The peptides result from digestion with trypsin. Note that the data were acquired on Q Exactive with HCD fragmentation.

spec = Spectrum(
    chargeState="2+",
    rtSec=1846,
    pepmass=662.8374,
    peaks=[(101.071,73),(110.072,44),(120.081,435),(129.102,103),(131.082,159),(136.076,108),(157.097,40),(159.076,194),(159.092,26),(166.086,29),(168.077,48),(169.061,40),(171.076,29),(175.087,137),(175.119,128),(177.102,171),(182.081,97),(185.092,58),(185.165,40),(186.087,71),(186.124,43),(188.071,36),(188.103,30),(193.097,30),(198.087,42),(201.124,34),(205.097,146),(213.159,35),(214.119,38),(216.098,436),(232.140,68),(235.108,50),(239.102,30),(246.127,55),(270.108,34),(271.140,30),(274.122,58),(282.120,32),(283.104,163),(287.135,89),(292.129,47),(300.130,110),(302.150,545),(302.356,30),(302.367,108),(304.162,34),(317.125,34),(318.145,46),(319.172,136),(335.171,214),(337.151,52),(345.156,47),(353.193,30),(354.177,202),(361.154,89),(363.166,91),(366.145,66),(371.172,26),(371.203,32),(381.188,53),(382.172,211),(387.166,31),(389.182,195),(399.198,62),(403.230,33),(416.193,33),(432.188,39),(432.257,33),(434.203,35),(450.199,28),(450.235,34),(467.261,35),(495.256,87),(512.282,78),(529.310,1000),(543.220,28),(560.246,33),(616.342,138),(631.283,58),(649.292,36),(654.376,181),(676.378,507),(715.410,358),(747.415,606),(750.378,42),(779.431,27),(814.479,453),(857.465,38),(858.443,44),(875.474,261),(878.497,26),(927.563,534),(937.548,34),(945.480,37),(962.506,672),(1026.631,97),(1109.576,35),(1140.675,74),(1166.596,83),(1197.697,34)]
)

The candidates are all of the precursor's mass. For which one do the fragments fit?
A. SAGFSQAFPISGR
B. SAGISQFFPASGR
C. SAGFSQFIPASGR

Choose A, SAGFSQAFPISGR.

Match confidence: firm
Marked peaks:
m/z 175.119: y1
m/z 232.140: y2
m/z 319.172: y3
m/z 432.257: y4
m/z 529.310: y5
m/z 676.378: y6
m/z 747.415: y7
m/z 875.474: y8
m/z 962.506: y9
m/z 1109.576: y10
m/z 1166.596: y11
m/z 159.076: b2
m/z 216.098: b3
m/z 363.166: b4
m/z 450.199: b5
m/z 649.292: b7
m/z 302.150: y3-17
m/z 512.282: y5-17
m/z 857.465: y8-18
m/z 858.443: y8-17
m/z 945.480: y9-17
m/z 198.087: b3-18
m/z 345.156: b4-18
m/z 432.188: b5-18
m/z 560.246: b6-18
m/z 631.283: b7-18
m/z 131.082: a2
m/z 188.103: a3
m/z 335.171: a4
m/z 177.102: int. GF-28
m/z 201.124: int. IS
m/z 205.097: int. GF
m/z 235.108: int. FS
m/z 287.135: int. SQA
m/z 292.129: int. GFS
m/z 434.203: int. FSQA
m/z 101.071: imm(Q)
m/z 120.081: imm(F)
Probably mixed in: QGNVLVVNVVER/2 at m/z 663.38, with b2 186.087, b3 300.130, y2 304.162, b4 399.198, y3 403.230, y5 616.342, y6 715.410, y7 814.479, y8 927.563, y9 1026.631, y10 1140.675, y11 1197.697